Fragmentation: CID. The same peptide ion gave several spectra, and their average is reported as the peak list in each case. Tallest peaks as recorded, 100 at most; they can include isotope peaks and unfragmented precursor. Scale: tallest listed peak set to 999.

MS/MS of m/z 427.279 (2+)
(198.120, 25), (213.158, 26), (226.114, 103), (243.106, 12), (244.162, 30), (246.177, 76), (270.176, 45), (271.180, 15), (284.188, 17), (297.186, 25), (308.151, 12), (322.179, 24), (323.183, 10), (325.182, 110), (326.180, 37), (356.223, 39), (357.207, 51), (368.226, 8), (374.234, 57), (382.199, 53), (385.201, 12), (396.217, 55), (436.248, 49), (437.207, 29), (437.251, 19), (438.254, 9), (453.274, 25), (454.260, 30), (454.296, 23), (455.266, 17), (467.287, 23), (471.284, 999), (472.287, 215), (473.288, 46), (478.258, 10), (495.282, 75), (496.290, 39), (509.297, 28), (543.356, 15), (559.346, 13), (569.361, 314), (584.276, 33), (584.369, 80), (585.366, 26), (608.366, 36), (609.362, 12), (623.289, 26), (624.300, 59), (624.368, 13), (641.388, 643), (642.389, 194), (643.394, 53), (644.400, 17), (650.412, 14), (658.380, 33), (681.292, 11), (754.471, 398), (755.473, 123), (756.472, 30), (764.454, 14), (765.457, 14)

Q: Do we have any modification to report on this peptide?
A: No modifications to list.

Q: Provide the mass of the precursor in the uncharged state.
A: It comes to 852.543 Da, via (m/z − 1.00728) × 2.

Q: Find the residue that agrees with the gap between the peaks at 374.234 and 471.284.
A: The difference is 97.050, which corresponds to proline (P), residue mass 97.053.

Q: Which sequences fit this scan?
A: VLGIPQVK - 99%

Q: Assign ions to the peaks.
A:
- y2, 246.177
- y3, 374.234
- y4, 471.284
- y5, 584.369
- y6, 641.388
- y7, 754.471
- b2, 213.158
- b3, 270.176
- b6, 608.366
- y3-H2O, 356.223
- y3-NH3, 357.207
- y4-H2O, 453.274
- y4-NH3, 454.260
- y6-NH3, 624.368
- internal PQ-CO, 198.120
- internal PQ, 226.114
- internal LGI, 284.188
- internal PQV, 325.182
- internal GIPQ, 396.217
- b3 iso1, 271.180
- internal PQV iso1, 326.180
- y4-NH3 iso1, 455.266
- y4 iso1, 472.287
- y4 iso2, 473.288
- y5 iso1, 585.366
- b6 iso1, 609.362
- y6 iso1, 642.389
- y6 iso2, 643.394
- y6 iso3, 644.400
- y7 iso1, 755.473
- y7 iso2, 756.472

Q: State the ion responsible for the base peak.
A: m/z 471.284 corresponds to y4, i.e. the last 4 residues (PQVK), charge 1+.

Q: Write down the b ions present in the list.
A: b2, b3 and b6.

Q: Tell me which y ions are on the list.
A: y2, y3, y4, y5, y6 and y7.

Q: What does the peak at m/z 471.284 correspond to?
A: The peak at m/z 471.284 belongs to y4, i.e. the last 4 residues (PQVK), charge 1+.